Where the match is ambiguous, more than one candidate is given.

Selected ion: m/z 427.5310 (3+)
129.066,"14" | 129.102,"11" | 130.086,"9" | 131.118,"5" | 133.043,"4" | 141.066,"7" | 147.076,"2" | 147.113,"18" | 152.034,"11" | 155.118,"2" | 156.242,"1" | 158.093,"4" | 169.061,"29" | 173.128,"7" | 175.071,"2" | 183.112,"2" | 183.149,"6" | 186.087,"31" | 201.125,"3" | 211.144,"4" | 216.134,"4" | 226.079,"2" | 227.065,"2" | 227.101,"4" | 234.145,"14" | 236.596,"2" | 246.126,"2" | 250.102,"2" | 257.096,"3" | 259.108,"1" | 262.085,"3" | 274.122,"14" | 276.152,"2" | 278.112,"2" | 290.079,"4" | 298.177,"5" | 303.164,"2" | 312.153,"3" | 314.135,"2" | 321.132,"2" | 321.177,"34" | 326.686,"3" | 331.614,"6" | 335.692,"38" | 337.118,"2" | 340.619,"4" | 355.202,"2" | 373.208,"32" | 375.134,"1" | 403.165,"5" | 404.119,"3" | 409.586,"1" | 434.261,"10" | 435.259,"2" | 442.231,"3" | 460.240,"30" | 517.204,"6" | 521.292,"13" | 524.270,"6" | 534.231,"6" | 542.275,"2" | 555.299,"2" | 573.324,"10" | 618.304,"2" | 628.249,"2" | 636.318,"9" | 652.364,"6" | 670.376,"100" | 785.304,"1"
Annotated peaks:
147.113  y1
234.145  y2
321.177  y3
434.261  y4
521.292  y5
636.318  y6
274.122  b2
403.165  b3
517.204  b4
129.102  y1-H2O
130.086  y1-NH3
216.134  y2-H2O
303.164  y3-H2O
618.304  y6-H2O
246.126  a2
133.043  C(cam) immonium
Plausible peptides:
#1 IC(+57.02)ENQDSISSK, probability 0.99
Modifications: carbamidomethylation on C2
Calculated monoisotopic mass: 1279.5714 Da
Mass error: -0.2 ppm
Explained intensity: 27%
Backbone bonds with an ion: 9 of 10
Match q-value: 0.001
Protein: Albumin (ALB, P02768)
Location: 288-298
Species: Homo sapiens
Observed mass: 1279.571 Da
Termini: one end was not made by the enzyme
Order taken from the database: I1-C2

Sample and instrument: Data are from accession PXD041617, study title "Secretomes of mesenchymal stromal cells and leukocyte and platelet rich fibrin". Source species: Homo sapiens. Conditions of this sample: material: L-PRF conditioned medium; extract: conditioned medium, 3 kDa ultrafiltration. Enzyme: trypsin. Data were collected with HCD fragmentation on LTQ Orbitrap Elite.